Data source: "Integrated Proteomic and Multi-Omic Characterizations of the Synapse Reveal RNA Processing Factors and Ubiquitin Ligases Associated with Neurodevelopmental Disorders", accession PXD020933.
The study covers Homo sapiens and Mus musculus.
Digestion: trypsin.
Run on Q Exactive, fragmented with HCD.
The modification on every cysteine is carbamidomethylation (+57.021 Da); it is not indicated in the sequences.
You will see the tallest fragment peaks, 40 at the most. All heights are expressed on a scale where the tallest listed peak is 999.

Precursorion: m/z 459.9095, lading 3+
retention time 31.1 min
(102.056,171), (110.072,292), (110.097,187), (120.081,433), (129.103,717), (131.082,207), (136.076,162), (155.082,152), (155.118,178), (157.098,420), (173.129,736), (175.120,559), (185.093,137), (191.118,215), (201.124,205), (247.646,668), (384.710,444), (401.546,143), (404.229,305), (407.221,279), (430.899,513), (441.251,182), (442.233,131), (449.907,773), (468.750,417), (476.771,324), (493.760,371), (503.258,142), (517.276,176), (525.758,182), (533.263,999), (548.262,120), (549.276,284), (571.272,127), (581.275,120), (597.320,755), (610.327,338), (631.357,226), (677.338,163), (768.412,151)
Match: [Delta:H(2)C(2)]-SAKEEIAEYRR
How sure: 60%
Measured neutral mass: 1376.707 Da
Ion assignments:
597.32,y9 2+
247.65,y3 2+
175.12,y1
157.10,b3 2+
468.75,y7 2+
404.23,y6 2+
102.06,imm(E)
677.34,y5-NH3
136.08,imm(Y)
185.09,b2
442.23,b4
571.27,b5